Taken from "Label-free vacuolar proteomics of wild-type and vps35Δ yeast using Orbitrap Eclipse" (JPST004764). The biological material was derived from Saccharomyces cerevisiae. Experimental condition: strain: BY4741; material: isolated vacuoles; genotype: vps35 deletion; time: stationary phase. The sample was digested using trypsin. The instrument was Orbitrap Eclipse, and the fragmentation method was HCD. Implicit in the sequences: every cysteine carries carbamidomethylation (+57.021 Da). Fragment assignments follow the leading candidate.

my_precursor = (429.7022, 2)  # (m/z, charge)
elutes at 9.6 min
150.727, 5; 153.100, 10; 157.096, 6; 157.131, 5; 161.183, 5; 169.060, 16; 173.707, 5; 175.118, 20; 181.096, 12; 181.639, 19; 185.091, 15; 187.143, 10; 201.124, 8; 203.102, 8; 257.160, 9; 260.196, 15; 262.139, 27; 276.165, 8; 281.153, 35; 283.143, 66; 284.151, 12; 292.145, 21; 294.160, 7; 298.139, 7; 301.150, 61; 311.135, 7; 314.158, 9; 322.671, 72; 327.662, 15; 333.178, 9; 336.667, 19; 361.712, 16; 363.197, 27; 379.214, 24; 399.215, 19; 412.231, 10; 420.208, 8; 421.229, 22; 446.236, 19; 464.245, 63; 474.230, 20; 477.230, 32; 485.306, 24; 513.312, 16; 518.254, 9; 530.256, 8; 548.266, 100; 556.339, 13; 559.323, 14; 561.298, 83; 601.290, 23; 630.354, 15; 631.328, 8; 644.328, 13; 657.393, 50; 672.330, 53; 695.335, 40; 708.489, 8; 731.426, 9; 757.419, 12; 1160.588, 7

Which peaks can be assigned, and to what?
y2 (262.139); y3 (333.178); y4 (420.208); y5 (477.230); y6 (548.266); y7 (695.335); b2 (311.135); y6-H2O (530.256); a2 (283.143)

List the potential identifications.
  YFAGSADK, probability 99%